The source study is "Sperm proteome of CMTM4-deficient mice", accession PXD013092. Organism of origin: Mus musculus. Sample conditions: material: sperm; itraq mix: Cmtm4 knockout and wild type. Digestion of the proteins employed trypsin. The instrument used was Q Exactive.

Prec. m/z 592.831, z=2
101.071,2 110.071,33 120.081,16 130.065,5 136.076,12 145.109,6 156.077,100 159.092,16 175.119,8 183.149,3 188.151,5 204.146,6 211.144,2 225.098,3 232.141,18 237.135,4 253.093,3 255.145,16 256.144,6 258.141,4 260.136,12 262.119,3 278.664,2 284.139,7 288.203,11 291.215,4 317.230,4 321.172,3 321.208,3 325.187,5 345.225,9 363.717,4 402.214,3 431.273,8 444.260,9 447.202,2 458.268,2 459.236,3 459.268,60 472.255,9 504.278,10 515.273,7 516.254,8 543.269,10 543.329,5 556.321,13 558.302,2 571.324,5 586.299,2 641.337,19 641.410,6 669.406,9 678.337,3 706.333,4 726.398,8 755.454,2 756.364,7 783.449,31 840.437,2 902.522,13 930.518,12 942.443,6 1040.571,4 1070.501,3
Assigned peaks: imm. H 110.071, imm. F 120.081, cleaved tag 145.109, y1 156.077, internal-PL-28 183.149, a1 204.146, internal-PL 211.144, b1 232.141, y2-18 237.135, y2 255.145, internal-GGF 262.119, a2 317.230, internal-INP 325.187, b2 345.225, y3 402.214, a3 431.273, y4 459.236, b3 459.268, internal-PLGGF 472.255, y5 516.254, b4 556.321, internal-PLGGFV 571.324, a5 641.410, b5 669.406, y7 726.398, a7 755.454, b7 783.449, y8 840.437, a8 902.522, b8 930.518
Plausible peptides:
* [iTRAQ4plex]-SINPLGGFVH, 99%
Modifications: an iTRAQ 4-plex tag on the N-terminus; Elemental formula: C52[13C]3H85N14[15N]O14; Monoisotopic mass: 1183.6471 Da; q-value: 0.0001; Precursor neutral mass: 1183.647 Da; Peptide ends: one end was not made by the enzyme; Residues the ladder does not order: none